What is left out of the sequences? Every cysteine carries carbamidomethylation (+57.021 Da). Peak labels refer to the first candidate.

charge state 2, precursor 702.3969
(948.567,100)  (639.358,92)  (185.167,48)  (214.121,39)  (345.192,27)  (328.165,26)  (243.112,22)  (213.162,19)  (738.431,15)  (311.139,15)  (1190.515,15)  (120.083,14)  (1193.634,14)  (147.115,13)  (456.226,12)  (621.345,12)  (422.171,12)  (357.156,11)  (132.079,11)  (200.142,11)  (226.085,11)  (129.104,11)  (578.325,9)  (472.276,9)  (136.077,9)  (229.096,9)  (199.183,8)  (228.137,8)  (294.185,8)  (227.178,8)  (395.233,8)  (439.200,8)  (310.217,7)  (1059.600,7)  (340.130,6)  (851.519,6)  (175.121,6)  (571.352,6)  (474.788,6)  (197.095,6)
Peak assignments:
* 147.115 = y(1)
* 294.185 = y(2)
* 395.233 = y(3)
* 639.358 = y(5)
* 738.431 = y(6)
* 851.519 = y(7)
* 948.567 = y(8)
* 474.788 = y(8)^2+
* 214.121 = b(2)
* 328.165 = b(3)
* 456.226 = b(4)
* 129.104 = y(1)-H2O
* 621.345 = y(5)-H2O
* 1059.600 = y(9)-NH3
* 197.095 = b(2)-NH3
* 311.139 = b(3)-NH3
* 439.200 = b(4)-NH3
* 185.167 = internal IV-CO
* 213.162 = internal IV
* 229.096 = internal NN
* 243.112 = internal NQ
* 310.217 = internal PIV
* 357.156 = internal NNQ
* 120.083 = Imm-F
Call: VNNQPIVPFTFK (prob. 0.99)
Mods: none; Molecular formula: C67H102N16O17; Calculated monoisotopic mass: 1402.7609 Da; Intensity explained: 75%; Bonds covered: 9 of 11; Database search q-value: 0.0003; Protein: NAD(P)/FAD-dependent oxidoreductase (RAK27_00695, A0AAW9K4A7); Taxon: Carnobacterium maltaromaticum; Order taken from the database: V1-N2, P8-F9

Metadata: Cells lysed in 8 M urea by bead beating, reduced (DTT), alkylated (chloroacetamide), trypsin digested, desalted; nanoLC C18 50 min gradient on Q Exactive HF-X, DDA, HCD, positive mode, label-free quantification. Recorded for this sample: material: bacterial cells; medium: meat simulation medium; time: exponential growth phase. The proteins were cleaved with trypsin. Instrument used: Q Exactive HF-X. Fragmentation used: HCD.